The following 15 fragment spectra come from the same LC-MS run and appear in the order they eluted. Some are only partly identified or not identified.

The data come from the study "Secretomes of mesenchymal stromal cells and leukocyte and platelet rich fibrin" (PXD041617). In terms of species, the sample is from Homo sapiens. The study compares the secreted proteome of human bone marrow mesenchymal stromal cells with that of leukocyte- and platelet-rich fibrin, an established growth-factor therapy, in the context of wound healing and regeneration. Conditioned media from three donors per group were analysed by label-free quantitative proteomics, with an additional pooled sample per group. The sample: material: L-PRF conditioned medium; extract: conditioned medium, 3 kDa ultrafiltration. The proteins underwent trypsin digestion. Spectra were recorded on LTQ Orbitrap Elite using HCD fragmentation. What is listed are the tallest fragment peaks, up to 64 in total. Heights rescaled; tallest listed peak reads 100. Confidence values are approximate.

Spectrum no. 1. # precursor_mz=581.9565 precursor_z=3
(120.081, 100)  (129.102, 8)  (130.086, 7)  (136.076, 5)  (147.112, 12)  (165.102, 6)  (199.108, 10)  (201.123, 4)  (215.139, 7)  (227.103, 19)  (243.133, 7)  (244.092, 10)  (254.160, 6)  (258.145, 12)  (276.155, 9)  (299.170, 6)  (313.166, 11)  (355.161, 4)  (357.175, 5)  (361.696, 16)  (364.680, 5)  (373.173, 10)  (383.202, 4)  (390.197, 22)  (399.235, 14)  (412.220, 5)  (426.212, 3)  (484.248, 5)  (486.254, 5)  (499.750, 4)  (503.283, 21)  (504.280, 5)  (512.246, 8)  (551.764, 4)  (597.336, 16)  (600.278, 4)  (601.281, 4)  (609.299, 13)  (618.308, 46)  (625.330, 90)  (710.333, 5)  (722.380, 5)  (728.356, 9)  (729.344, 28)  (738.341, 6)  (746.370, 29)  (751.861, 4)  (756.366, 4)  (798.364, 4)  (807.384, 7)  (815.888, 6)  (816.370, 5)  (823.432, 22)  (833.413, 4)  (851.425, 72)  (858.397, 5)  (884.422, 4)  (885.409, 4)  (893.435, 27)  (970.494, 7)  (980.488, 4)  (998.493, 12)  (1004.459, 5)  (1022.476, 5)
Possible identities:
- IERPEPEFQDLNEK - 99%
Peak assignments: {"120.081": "imm(F)", "129.102": "y1-H2O", "130.086": "y1-NH3", "147.112": "y1", "199.108": "int. PE-CO", "215.139": "a2", "227.103": "int. PE", "243.133": "b2", "244.092": "int. QD", "254.160": "int. RP", "258.145": "y2-H2O", "276.155": "y2", "313.166": "b5++", "357.175": "int. QDL", "361.696": "b6++", "364.680": "y6-H2O++", "373.173": "y3-NH3", "383.202": "int. ERP", "390.197": "y3", "399.235": "b3", "426.212": "b7++", "486.254": "y4-NH3", "499.750": "b8++", "503.283": "y4", "512.246": "int. ERPE", "597.336": "a5", "601.281": "y5-NH3", "618.308": "y5", "625.330": "b5", "722.380": "b6", "728.356": "y6-H2O", "729.344": "y6-NH3", "746.370": "y6", "815.888": "y13++", "823.432": "a7", "833.413": "b7-H2O", "851.425": "b7", "893.435": "y7", "970.494": "a8", "980.488": "b8-H2O", "998.493": "b8", "1004.459": "y8-H2O", "1022.476": "y8"}

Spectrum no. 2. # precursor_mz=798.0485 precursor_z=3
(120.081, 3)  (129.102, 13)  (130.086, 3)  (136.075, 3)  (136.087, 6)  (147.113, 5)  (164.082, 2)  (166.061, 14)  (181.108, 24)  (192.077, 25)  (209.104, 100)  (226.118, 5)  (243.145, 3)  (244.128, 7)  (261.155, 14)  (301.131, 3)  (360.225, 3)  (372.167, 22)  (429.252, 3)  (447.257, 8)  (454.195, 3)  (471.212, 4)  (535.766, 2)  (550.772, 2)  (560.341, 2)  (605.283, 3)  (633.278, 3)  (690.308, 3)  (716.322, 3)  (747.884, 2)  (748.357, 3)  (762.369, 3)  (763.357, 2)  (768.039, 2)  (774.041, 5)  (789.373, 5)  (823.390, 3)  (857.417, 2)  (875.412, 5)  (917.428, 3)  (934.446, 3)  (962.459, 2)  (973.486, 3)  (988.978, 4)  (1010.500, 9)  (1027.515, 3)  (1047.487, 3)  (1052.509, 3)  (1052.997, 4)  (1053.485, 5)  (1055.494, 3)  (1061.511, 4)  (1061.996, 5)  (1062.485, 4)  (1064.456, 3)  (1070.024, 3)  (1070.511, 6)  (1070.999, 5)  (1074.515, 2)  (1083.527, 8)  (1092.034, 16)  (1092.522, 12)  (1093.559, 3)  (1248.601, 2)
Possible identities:
- AHYGGFTVQNEANKYQISVNK with an aluminium ion in place of three protons (+23.958 Da); the site is not settled - 40%
- anything else - 60%
Peak assignments: {"120.081": "imm(F)", "129.102": "y1-H2O", "130.086": "y1-NH3", "136.075": "imm(Y)", "147.113": "y1", "181.108": "a2", "209.104": "b2", "243.145": "y2-H2O", "244.128": "y2-NH3", "261.155": "y2", "301.131": "int. HY", "360.225": "y3", "372.167": "b3", "447.257": "y4", "560.341": "y5", "605.283": "a6", "633.278": "b6", "716.322": "b7-H2O", "1092.522": "y19++"}

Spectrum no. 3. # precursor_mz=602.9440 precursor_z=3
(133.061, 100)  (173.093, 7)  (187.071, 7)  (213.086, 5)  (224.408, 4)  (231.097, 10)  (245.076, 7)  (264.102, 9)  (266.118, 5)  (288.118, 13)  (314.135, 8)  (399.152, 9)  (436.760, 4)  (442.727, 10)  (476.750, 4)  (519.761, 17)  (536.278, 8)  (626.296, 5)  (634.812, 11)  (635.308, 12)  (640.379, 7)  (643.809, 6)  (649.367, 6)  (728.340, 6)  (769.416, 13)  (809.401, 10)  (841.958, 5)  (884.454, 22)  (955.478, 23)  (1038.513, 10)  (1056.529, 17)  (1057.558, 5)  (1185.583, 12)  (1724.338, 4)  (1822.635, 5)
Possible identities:
- LQRELEDATETADAMN - 99%
Peak assignments: {"133.061": "y1", "173.093": "int. AT", "187.071": "int. DA", "213.086": "int. TE-H2O", "231.097": "int. TE", "245.076": "int. ED", "264.102": "y2", "288.118": "int. DAT", "442.727": "b7++", "519.761": "b9-H2O++", "634.812": "b11-H2O++", "635.308": "b11-NH3++", "640.379": "b5", "643.809": "b11++", "728.340": "b13-NH3++", "769.416": "b6", "884.454": "b7", "955.478": "b8", "1038.513": "b9-H2O", "1056.529": "b9", "1185.583": "b10"}

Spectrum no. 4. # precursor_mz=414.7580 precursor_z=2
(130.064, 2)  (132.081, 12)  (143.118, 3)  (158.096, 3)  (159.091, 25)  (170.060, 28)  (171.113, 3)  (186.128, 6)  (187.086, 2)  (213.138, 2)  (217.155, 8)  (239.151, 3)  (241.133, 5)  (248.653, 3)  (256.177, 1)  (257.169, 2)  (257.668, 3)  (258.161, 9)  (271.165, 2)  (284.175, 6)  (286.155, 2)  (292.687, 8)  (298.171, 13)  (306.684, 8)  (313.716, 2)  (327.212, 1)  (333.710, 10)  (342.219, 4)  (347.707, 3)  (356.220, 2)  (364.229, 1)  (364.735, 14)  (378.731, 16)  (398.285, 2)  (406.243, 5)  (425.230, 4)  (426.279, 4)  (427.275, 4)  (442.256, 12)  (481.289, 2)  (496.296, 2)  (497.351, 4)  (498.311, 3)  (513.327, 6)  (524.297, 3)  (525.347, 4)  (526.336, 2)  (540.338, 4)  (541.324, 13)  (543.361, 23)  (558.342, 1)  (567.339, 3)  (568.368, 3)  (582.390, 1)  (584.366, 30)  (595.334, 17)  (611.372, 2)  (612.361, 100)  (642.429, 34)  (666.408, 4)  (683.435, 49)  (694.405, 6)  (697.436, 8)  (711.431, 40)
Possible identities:
- WVRVAVV - 99%
Peak assignments: {"143.118": "int. VA-CO", "159.091": "imm(W)", "171.113": "int. VA", "217.155": "y2", "256.177": "int. VR", "258.161": "a2", "271.165": "b4++", "286.155": "b2", "298.171": "b5-NH3++", "306.684": "b5++", "327.212": "int. RVA", "347.707": "b6-NH3++", "356.220": "b6++", "406.243": "p-NH3++", "425.230": "b3-NH3", "426.279": "int. VRVA", "442.256": "b3", "513.327": "a4", "524.297": "b4-NH3", "526.336": "y5-NH3", "541.324": "b4", "543.361": "y5", "584.366": "a5", "595.334": "b5-NH3", "612.361": "b5", "642.429": "y6", "683.435": "a6", "694.405": "b6-NH3", "711.431": "b6"}

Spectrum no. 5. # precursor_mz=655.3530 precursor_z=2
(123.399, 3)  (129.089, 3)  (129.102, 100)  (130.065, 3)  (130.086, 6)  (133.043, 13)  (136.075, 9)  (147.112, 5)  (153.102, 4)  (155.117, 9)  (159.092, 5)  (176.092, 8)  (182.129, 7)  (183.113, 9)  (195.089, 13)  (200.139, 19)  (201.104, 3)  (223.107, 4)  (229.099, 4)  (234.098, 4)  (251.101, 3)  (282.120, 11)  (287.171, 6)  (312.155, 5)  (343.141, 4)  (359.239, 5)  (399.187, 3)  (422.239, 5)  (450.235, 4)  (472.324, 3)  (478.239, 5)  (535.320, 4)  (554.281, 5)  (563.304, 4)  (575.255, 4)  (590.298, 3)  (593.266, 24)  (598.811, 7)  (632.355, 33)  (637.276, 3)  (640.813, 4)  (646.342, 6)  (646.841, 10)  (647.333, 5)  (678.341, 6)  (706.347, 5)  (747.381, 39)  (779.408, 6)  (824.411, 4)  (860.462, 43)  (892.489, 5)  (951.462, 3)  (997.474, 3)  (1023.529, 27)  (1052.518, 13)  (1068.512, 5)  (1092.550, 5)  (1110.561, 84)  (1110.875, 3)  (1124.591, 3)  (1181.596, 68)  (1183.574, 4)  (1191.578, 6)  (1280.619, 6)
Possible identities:
- KAIDEDLTALAK with a sodium ion in place of a proton (+21.982 Da) (unlocalised) - 90%
Peak assignments: {"129.102": "y1-H2O", "130.086": "y1-NH3", "147.112": "y1", "182.129": "b2-H2O", "183.113": "b2-NH3", "200.139": "b2", "422.239": "a4", "450.235": "b4", "646.342": "p-H2O++", "646.841": "p-NH3++", "860.462": "y8", "997.474": "y9", "1092.550": "b10", "1110.561": "y10", "1181.596": "y11"}

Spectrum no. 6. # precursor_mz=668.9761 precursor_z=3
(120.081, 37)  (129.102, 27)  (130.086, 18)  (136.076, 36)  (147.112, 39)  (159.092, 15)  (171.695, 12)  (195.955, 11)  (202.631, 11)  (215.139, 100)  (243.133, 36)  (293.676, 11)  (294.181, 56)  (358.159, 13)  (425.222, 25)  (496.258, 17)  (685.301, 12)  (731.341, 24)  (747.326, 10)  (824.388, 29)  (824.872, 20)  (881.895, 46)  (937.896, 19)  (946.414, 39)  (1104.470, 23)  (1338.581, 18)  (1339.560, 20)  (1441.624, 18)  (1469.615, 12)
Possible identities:
- LEDWNGRTSTADYAMFK - 99%
Peak assignments: {"120.081": "imm(F)", "129.102": "y1-H2O", "130.086": "y1-NH3", "136.076": "imm(Y)", "147.112": "y1", "159.092": "imm(W)", "215.139": "a2", "243.133": "b2", "294.181": "y2", "358.159": "b3", "425.222": "y3", "496.258": "y4", "731.341": "y13++", "824.388": "y14++", "881.895": "y15++", "937.896": "y16-NH3++", "946.414": "y16++"}

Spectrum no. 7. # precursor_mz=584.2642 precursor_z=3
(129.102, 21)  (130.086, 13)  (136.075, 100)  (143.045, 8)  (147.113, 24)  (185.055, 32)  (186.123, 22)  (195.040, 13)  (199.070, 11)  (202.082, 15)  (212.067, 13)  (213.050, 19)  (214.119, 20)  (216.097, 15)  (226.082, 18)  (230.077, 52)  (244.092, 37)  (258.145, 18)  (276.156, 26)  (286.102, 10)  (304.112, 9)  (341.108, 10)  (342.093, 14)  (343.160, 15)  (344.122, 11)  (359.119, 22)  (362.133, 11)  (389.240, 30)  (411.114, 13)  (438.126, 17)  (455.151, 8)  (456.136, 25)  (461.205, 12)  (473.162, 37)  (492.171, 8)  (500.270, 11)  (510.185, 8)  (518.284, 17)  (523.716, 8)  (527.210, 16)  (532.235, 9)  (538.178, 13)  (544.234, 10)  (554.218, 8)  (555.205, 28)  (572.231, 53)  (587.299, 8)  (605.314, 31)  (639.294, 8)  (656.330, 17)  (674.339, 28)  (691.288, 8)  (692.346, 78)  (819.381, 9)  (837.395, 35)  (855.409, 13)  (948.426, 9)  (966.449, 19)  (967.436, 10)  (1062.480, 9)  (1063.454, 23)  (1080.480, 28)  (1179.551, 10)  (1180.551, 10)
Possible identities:
- DNENVVNE[Dehydrated]YSSELEK - 50%
- DNENVVNEYS[Dehydrated]SELEK - 30%
- anything else - 20%
The fragments leave the site open.
Peak assignments under the best match: {"129.102": "y1-H2O", "130.086": "y1-NH3", "136.075": "imm(Y)", "147.113": "y1", "186.123": "int. NV-CO", "202.082": "a2", "212.067": "b2-H2O", "213.050": "b2-NH3", "214.119": "int. NV", "216.097": "int. NE-CO", "226.082": "int. NE[Dehydrated]", "230.077": "b2", "244.092": "int. NE", "258.145": "y2-H2O", "276.156": "y2", "286.102": "int. SSE-H2O", "304.112": "int. SSE", "341.108": "b3-H2O", "342.093": "b3-NH3", "343.160": "int. ENV", "344.122": "int. E[Dehydrated]YS-H2O", "359.119": "b3", "362.133": "int. E[Dehydrated]YS", "389.240": "y3", "455.151": "b4-H2O", "456.136": "b4-NH3", "473.162": "b4", "500.270": "y4-H2O", "518.284": "y4", "532.235": "y9-NH3++", "544.234": "a5", "554.218": "b5-H2O", "555.205": "b5-NH3", "572.231": "b5", "587.299": "y5-H2O", "605.314": "y5", "674.339": "y6-H2O", "692.346": "y6", "837.395": "y7-H2O", "855.409": "y7", "948.426": "y8-H2O", "966.449": "y8", "1062.480": "y9-H2O", "1063.454": "y9-NH3", "1080.480": "y9", "1179.551": "y10", "1180.551": "y10 13C"}

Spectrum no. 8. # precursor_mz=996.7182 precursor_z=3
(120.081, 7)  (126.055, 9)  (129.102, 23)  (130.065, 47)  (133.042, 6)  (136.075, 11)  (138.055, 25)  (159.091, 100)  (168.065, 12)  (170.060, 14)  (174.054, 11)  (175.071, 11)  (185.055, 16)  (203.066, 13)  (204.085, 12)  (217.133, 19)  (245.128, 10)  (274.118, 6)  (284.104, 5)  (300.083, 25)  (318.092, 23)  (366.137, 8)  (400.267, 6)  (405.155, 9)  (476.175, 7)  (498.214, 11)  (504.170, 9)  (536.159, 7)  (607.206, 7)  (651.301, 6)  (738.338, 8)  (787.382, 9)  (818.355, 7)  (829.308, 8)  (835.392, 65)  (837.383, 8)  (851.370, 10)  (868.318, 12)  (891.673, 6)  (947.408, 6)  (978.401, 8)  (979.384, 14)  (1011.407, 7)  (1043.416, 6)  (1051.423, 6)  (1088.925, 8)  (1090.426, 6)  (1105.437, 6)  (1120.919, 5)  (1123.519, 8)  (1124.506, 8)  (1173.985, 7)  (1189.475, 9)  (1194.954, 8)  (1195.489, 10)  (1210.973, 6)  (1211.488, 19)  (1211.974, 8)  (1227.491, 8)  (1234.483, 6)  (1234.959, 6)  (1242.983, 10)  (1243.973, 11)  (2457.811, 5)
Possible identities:
- DSDWP[Oxidation]FC[Carbamidomethyl]SDEDW[Dioxidation]NYKC[Carbamidomethyl]PSGC[Carbamidomethyl]RMK - 35%
- anything else - 65%
Peak assignments: {"120.081": "imm(F)", "129.102": "y1-H2O", "133.042": "imm(C(cam))", "136.075": "imm(Y)", "159.091": "imm(W)", "175.071": "a2", "185.055": "b2-H2O", "203.066": "b2", "300.083": "b3-H2O", "318.092": "b3", "476.175": "a4", "498.214": "y8++", "504.170": "b4", "651.301": "y5", "738.338": "y6", "818.355": "y7-NH3", "835.392": "y7", "978.401": "y8-NH3", "1123.519": "y9", "1234.483": "y19-NH3++", "1242.983": "y19++"}

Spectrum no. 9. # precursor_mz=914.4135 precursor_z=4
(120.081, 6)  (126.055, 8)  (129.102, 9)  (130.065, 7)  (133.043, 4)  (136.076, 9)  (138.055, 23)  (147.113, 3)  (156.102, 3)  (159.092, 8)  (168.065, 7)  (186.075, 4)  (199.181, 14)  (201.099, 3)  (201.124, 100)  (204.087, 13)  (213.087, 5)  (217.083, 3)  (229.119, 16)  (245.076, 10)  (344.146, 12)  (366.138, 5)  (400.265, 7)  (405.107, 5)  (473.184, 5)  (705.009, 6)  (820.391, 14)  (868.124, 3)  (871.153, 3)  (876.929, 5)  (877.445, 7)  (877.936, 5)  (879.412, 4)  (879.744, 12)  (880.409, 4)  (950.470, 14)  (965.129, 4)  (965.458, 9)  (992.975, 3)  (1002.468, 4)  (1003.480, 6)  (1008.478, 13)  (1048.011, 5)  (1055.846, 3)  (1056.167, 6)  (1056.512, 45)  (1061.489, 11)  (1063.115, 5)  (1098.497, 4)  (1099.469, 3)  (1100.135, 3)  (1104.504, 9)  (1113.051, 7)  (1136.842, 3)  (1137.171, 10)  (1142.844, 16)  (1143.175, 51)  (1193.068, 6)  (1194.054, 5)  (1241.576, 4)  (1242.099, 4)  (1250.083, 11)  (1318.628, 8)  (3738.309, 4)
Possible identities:
- DIDEC[Carbamidomethyl]ESGIHNC[Carbamidomethyl]LPDFIC[Carbamidomethyl]QNTLGSFRC[Carbamidomethyl]RP[Oxidation]K - 30%
- anything else - 70%
Peak assignments: {"120.081": "imm(F)", "129.102": "y1-H2O", "133.043": "imm(C(cam))", "147.113": "y1", "201.124": "a2", "213.087": "int. PD", "217.083": "int. ES", "229.119": "b2", "245.076": "int. DE", "344.146": "b3", "405.107": "int. DEC[Carbamidomethyl]", "473.184": "b4", "820.391": "y13++", "876.929": "y14++", "879.412": "y21+++", "879.744": "y21+++ 13C", "950.470": "y15++", "965.129": "y24+++", "965.458": "y24+++ 13C", "1048.011": "y17-NH3++", "1056.512": "y17++", "1061.489": "y26+++", "1104.504": "y27+++", "1113.051": "y18++", "1142.844": "y28+++", "1143.175": "y28+++ 13C", "1193.068": "y19++", "1241.576": "y20-NH3++", "1250.083": "y20++", "1318.628": "y21++"}

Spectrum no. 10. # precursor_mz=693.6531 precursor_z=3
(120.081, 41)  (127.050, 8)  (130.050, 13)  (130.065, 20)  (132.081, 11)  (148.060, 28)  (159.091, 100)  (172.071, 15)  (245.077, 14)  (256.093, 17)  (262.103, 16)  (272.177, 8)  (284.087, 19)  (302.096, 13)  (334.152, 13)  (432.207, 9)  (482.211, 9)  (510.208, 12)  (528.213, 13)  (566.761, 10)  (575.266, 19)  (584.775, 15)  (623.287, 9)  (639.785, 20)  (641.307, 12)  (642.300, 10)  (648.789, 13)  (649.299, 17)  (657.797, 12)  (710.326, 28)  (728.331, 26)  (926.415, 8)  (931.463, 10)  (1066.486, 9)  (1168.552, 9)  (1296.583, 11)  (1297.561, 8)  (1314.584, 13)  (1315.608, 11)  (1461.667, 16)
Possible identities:
- EGFGHLSPTGTTEFWLGNE - 90%
Peak assignments: {"120.081": "imm(F)", "130.050": "y1-H2O", "148.060": "y1", "159.091": "imm(W)", "172.071": "int. GN", "245.077": "y2-NH3", "262.103": "y2", "302.096": "y3-NH3", "334.152": "int. FW", "432.207": "y4", "510.208": "b5-H2O", "528.213": "b5", "623.287": "b6-H2O", "641.307": "b6", "648.789": "b13-H2O++", "657.797": "b13++", "710.326": "b7-H2O", "728.331": "b7", "926.415": "b9", "1066.486": "b11-H2O", "1296.583": "b13-H2O", "1314.584": "b13", "1461.667": "b14"}

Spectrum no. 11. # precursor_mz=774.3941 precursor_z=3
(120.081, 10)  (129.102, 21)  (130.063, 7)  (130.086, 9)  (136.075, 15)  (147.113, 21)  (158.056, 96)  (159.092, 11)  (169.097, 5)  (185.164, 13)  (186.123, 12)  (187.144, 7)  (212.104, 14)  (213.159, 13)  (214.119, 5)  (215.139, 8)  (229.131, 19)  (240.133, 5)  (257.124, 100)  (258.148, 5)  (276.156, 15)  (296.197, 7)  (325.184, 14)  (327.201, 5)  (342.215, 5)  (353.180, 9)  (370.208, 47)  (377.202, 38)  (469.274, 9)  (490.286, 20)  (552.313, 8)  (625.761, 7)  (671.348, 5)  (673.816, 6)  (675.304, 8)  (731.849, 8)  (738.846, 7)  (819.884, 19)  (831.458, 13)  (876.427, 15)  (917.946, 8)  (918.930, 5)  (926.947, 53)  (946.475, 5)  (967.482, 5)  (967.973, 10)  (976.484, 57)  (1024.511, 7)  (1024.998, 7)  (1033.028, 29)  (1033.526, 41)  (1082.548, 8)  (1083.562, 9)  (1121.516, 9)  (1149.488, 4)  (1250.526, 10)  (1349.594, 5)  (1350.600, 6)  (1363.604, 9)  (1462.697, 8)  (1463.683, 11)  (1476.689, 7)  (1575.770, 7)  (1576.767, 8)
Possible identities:
- [Carbamyl]-NVLVTLYERDEDNNLLTEK - 85%
- anything else - 15%
Peak assignments: {"129.102": "y1-H2O", "130.063": "a1", "130.086": "y1-NH3", "136.075": "imm(Y)", "147.113": "y1", "158.056": "b1", "185.164": "int. VL-CO", "187.144": "int. TL-CO", "213.159": "int. VL", "215.139": "int. TL", "229.131": "a2", "257.124": "b2", "258.148": "y2-H2O", "276.156": "y2", "342.215": "a3", "353.180": "b3-NH3", "370.208": "b3", "377.202": "y3", "469.274": "b4", "490.286": "y4", "552.313": "b5-H2O", "819.884": "y13++", "831.458": "y7", "876.427": "y14++", "917.946": "y15-H2O++", "926.947": "y15++", "946.475": "y8", "967.482": "y16-H2O++", "967.973": "y16-NH3++", "976.484": "y16++", "1024.511": "y17-NH3++", "1033.028": "y17++", "1033.526": "y17++ 13C", "1082.548": "y18++"}

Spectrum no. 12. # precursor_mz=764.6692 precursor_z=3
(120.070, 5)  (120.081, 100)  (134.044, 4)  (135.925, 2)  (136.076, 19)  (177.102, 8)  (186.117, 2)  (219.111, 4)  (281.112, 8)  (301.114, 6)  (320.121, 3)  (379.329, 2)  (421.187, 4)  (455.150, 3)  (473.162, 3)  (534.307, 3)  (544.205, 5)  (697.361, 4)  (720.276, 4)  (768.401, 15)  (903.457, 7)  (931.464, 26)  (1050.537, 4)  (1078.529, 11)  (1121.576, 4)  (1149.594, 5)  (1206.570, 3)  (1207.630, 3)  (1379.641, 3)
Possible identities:
- YRLTYAYFAGGDAGDAFDGFD - 90%
Peak assignments: {"120.081": "imm(F)", "134.044": "y1", "136.076": "imm(Y)", "219.111": "int. FA", "281.112": "y2", "301.114": "int. AGGD", "320.121": "y3-H2O", "534.307": "b4", "697.361": "b5", "768.401": "b6", "931.464": "b7", "1050.537": "a8", "1078.529": "b8"}

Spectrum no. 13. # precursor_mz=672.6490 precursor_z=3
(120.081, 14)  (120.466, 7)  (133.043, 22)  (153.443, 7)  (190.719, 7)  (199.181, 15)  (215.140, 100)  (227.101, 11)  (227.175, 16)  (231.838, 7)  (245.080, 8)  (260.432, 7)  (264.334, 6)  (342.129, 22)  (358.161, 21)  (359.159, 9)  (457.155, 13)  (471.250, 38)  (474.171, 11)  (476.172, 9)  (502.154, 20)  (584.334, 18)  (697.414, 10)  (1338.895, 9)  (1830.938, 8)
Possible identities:
- ILDELLQTC[Carbamidomethyl]VDPEDC[Carbamidomethyl]PV - 90%
Peak assignments: {"133.043": "imm(C(cam))", "199.181": "a2", "215.140": "y2", "227.101": "int. PE", "227.175": "b2", "342.129": "int. DPE", "358.161": "int. LDE", "457.155": "int. DPED", "471.250": "b4", "584.334": "b5", "697.414": "b6"}

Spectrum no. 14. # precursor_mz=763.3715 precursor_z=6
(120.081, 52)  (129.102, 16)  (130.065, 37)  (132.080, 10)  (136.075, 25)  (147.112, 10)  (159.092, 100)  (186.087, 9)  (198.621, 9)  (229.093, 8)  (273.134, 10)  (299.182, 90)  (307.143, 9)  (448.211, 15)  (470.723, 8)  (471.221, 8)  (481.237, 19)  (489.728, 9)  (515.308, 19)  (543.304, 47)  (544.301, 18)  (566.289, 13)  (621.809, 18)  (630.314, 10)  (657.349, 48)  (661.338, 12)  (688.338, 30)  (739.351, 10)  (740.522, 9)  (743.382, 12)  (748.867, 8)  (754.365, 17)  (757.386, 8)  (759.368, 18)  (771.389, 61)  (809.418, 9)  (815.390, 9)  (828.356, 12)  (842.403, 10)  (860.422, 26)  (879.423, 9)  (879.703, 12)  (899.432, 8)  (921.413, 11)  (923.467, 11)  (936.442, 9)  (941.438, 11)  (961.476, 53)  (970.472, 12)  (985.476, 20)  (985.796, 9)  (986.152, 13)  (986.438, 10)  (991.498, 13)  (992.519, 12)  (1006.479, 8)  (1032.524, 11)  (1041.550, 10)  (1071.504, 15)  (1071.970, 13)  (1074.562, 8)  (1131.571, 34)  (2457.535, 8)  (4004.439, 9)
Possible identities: none found

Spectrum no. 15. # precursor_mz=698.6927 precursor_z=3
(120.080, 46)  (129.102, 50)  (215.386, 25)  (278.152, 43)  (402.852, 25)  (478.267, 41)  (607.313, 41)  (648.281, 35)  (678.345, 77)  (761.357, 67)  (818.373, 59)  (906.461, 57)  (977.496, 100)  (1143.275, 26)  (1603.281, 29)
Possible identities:
- GYT[Dehydrated]SWAIGLSVADLAESIMK - 20%
- GYTS[Dehydrated]WAIGLSVADLAESIMK - 15%
- anything else - 65%
The fragments leave the site open.
Peak assignments under the best match: {"129.102": "y1-H2O", "278.152": "y2", "478.267": "y4", "607.313": "y5", "648.281": "b6", "678.345": "y6", "761.357": "b7", "818.373": "b8", "906.461": "y8", "977.496": "y9"}